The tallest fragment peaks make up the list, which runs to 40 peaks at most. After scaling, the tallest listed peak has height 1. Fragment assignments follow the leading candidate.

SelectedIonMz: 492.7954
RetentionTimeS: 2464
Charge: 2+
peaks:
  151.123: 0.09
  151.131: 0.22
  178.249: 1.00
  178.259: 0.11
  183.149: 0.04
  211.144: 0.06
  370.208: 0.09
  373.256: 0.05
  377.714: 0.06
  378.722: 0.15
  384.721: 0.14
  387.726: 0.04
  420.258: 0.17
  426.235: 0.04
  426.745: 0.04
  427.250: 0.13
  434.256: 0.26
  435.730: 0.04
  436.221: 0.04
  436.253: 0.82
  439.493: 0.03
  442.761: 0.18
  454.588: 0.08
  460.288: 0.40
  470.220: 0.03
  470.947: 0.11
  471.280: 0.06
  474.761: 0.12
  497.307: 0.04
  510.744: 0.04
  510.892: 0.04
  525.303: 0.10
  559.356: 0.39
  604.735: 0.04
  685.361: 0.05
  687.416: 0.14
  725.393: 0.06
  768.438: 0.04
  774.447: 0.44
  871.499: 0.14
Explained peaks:
373.256  y3 +RVV
460.288  y4 +S
559.356  y5 +V
687.416  y6 +Q
774.447  y7 +S
387.726  y7²⁺
871.499  y8 +P
436.253  y8²⁺
211.144  b2 +LP
426.235  b4 +SQ
525.303  b5 +V
768.438  b7 +SR
384.721  b7²⁺
434.256  b8²⁺ +V
378.722  y7-H2O²⁺
427.250  y8-H2O²⁺
183.149  a2
497.307  a5
Ranking:
1) LPSQVSRVV, probability 99%
Theoretical neutral mass: 983.5764 Da; Bond coverage: 8 of 8; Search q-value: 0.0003; Source protein: Coatomer subunit beta' (COPB2, P35606); Location: 762-770

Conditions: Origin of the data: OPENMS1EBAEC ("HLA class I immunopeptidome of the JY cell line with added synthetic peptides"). Sample source (organism): Homo sapiens. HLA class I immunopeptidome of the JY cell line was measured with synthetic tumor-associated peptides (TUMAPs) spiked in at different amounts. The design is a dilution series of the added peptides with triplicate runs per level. Sample details: strain: JY cell line. No enzymatic digestion preceded the measurement of these peptides. Fragmentation was carried out by CID.